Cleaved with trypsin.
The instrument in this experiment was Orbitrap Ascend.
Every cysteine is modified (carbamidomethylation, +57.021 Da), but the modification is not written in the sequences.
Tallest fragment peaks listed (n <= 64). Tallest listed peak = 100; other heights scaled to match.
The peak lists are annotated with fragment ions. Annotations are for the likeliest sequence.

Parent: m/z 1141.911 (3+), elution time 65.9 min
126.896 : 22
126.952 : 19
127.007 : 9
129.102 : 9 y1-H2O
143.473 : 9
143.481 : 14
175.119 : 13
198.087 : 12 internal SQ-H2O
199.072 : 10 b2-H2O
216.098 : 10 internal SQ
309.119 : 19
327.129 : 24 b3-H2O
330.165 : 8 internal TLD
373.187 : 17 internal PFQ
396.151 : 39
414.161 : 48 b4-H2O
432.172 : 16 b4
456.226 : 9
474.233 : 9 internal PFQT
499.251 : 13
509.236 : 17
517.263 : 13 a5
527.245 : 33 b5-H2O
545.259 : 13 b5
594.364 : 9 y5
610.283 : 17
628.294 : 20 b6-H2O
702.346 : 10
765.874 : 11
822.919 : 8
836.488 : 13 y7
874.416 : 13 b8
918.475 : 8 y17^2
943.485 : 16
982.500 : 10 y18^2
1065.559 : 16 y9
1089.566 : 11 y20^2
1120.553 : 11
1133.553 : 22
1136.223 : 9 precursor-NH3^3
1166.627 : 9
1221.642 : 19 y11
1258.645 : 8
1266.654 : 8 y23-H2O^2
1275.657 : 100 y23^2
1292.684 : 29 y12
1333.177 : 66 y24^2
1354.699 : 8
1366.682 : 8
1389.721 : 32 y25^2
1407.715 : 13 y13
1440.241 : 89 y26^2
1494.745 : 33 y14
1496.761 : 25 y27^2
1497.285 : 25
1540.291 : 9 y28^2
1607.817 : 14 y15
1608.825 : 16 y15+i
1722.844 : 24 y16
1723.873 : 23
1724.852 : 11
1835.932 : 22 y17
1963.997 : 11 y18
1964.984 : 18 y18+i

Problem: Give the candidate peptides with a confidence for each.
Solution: {"ESQSITLDPFQTIQLDISDAGVNDLETAFKK": "99%"}

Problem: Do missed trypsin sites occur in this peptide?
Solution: The enzyme failed to cut after K30, giving a count of 1.

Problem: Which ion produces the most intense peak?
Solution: The ion observed at m/z 1275.657 is y23^2. It represents the last 23 residues (PFQTIQLDISDAGVNDLETAFKK), charge 2+.